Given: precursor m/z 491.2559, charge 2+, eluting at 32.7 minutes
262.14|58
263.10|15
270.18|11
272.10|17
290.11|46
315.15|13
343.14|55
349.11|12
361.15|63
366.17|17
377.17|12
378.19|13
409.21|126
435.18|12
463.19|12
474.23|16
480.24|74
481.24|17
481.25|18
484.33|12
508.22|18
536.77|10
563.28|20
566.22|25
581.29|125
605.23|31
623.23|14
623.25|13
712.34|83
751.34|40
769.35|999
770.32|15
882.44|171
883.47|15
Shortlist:
1. VIGMTAFDK (prob. 0.99)
Chemical formula: C44H72N10O13S
Mass error: -2.9 ppm
Matched intensity: 84%
Bonds covered: 7 of 8
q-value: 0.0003
Protein: TonB-dependent outer membrane channel HutA (hutA, A0A0H3CA06)
Location: 299-307
Organism: Caulobacter vibrioides
Specificity: one end was not made by the enzyme
Identified fragments: 769.35 (y(7)); 882.44 (y(8)); 409.21 (y(3)); 581.29 (y(5)); 712.34 (y(6)); 480.24 (y(4)); 361.15 (GMTA internal); 262.14 (y(2)); 290.11 (GMT internal); 751.34 (y(7)-H2O); 563.28 (y(5)-H2O); 272.10 (GMT-H2O internal); 263.10 (FD internal); 435.18 (TAFD internal)

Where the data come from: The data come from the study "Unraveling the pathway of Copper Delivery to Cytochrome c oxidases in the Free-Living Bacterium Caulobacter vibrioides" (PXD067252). The sample originates from Caulobacter vibrioides NA1000. Sample details: strain: NA1000; material: whole cells. Enzyme used for proteolysis: trypsin. The peptides were measured on timsTOF Pro.